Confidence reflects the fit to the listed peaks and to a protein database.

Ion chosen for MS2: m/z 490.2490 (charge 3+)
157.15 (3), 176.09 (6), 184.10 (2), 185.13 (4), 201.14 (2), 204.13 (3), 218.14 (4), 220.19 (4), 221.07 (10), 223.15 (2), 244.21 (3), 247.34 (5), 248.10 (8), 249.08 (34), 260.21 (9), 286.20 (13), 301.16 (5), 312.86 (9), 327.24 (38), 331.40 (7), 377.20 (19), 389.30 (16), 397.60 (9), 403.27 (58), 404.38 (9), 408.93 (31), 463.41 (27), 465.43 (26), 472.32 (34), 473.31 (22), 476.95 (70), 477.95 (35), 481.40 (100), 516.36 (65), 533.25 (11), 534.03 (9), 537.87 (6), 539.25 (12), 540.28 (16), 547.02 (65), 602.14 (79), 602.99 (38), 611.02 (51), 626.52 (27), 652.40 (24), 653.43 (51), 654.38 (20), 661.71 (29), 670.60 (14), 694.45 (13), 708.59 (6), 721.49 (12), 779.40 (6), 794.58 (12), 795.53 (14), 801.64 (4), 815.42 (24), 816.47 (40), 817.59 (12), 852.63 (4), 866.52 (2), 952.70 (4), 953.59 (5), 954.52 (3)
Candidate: (pyro)-QHQYIYHIGQAK [very strong]
Modified residues: cyclisation to pyroglutamate on the N-terminus | Molecular formula: C68H97N19O18 | Calculated mass: 1467.7259 Da | Share of listed intensity explained: 47% | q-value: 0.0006 | Protein: Uncharacterized protein (NWMN_2348, A0A0H3KAA6) | Location: 163-174 | Neutral mass: 1467.725 Da
Ion assignments:
157.15 3 unknown
176.09 6 unknown
184.10 2 unknown
185.13 4 unknown
201.14 2 y2-NH3+
204.13 3 unknown
218.14 4 y2+
220.19 4 unknown
221.07 10 a2+
223.15 2 unknown
244.21 3 unknown
247.34 5 unknown
248.10 8 unknown
249.08 34 b2+
260.21 9 unknown
286.20 13 unknown
301.16 5 unknown
312.86 9 unknown
327.24 38 y6++ or b5++
331.40 7 unknown
377.20 19 b3+
389.30 16 unknown
397.60 9 unknown
403.27 58 y4+
404.38 9 y4+ 13C
408.93 31 y7++ or b6++
463.41 27 unknown
465.43 26 y8++
472.32 34 unknown
473.31 22 unknown
476.95 70 unknown
477.95 35 unknown
481.40 100 unknown
516.36 65 y5+
533.25 11 unknown
534.03 9 unknown
537.87 6 unknown
539.25 12 unknown
540.28 16 b4+
547.02 65 y9++
602.14 79 unknown
602.99 38 unknown
611.02 51 y10++
626.52 27 b10++
652.40 24 unknown
653.43 51 y6+
654.38 20 y6+ 13C
661.71 29 b11++
670.60 14 unknown
694.45 13 unknown
708.59 6 unknown
721.49 12 unknown
779.40 6 unknown
794.58 12 unknown
795.53 14 unknown
801.64 4 unknown
815.42 24 unknown
816.47 40 y7+
817.59 12 y7+ 13C
852.63 4 unknown
866.52 2 unknown
952.70 4 unknown
953.59 5 b7+
954.52 3 b7+ 13C

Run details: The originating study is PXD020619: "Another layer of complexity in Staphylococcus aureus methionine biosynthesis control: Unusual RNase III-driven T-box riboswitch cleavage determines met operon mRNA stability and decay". Material from Staphylococcus aureus subsp. aureus str. Newman was analysed. Sample conditions: strain: Newman; material: cells; medium: chemically defined medium without methionine; treatment: methionine addition after methionine deprivation; dose: 10 mM methionine. Peptides were generated by digestion with trypsin. Fragment tolerance: 0.5 m/z.